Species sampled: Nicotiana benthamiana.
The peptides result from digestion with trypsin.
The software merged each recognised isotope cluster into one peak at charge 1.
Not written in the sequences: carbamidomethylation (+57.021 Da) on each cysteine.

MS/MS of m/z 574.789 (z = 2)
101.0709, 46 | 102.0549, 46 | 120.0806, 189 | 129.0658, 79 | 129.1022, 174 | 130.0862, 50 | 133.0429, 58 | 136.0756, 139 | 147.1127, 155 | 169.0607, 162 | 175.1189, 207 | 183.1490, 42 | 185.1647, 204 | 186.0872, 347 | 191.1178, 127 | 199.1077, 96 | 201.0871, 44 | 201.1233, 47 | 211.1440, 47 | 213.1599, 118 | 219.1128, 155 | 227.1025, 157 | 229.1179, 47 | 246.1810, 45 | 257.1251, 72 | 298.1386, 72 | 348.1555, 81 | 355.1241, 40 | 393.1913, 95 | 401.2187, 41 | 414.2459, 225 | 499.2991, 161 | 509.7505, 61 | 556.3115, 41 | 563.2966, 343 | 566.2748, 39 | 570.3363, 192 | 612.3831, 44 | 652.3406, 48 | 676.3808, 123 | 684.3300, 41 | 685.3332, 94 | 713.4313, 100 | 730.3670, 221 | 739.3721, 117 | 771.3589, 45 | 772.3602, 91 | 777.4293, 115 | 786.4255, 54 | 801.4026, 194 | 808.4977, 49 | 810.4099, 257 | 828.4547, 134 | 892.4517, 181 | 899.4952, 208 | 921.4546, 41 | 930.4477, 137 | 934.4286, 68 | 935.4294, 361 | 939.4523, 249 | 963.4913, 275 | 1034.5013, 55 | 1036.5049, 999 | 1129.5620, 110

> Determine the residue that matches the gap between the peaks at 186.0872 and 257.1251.
Gap 71.0379: alanine (A), residue mass 71.0371.

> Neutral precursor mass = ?
It is 1147.563 Da, since (m/z − 1.00728) × 2 gives that value.

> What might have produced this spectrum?
GQADTIGIAM(+15.99)R
Assignment confidence: 99%

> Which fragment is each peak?
| m/z | ion |
|---|---|
| 101.0709 | imm(Q) |
| 169.0607 | b2-NH3 |
| 175.1189 | y1 |
| 186.0872 | b2 |
| 257.1251 | b3 |
| 355.1241 | b4-NH3 |
| 393.1913 | y3 |
| 499.2991 | y5-CH4SO |
| 563.2966 | y5 |
| 566.2748 | precursor-NH3²⁺ |
| 612.3831 | y6-CH4SO |
| 676.3808 | y6 |
| 713.4313 | y7-CH4SO |
| 777.4293 | y7 |
| 828.4547 | y8-CH4SO |
| 892.4517 | y8 |
| 899.4952 | y9-CH4SO |
| 963.4913 | y9 |